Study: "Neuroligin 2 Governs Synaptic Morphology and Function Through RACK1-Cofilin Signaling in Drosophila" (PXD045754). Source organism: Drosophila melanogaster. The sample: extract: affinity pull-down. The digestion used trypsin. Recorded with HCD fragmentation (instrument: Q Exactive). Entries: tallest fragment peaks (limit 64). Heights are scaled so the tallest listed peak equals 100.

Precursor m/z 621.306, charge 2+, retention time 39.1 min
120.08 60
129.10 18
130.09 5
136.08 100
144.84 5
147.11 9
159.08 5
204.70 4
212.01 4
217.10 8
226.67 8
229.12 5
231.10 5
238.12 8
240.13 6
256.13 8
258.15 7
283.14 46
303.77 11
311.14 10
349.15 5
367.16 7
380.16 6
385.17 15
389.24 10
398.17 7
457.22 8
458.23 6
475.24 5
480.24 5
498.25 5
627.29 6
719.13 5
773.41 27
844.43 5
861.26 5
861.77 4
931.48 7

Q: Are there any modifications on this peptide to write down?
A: No modifications to list.

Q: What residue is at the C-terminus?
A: Residue: lysine (K).

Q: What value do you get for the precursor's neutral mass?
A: 1240.597 Da, which is the difference m/z − 1.00728 multiplied by 2.

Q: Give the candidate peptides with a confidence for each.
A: YFSAPGTELEK
Chance of being right: 0.99

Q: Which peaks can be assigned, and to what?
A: 147.11: y1; 389.24: y3; 773.41: y7; 844.43: y8; 931.48: y9; 311.14: b2; 398.17: b3; 129.10: y1-H2O; 130.09: y1-NH3; 258.15: y2-H2O; 380.16: b3-H2O; 283.14: a2; 159.08: internal SA; 231.10: internal TE; 238.12: internal SAP-H2O; 256.13: internal SAP; 385.17: internal PGTE; 120.08: F immonium; 136.08: Y immonium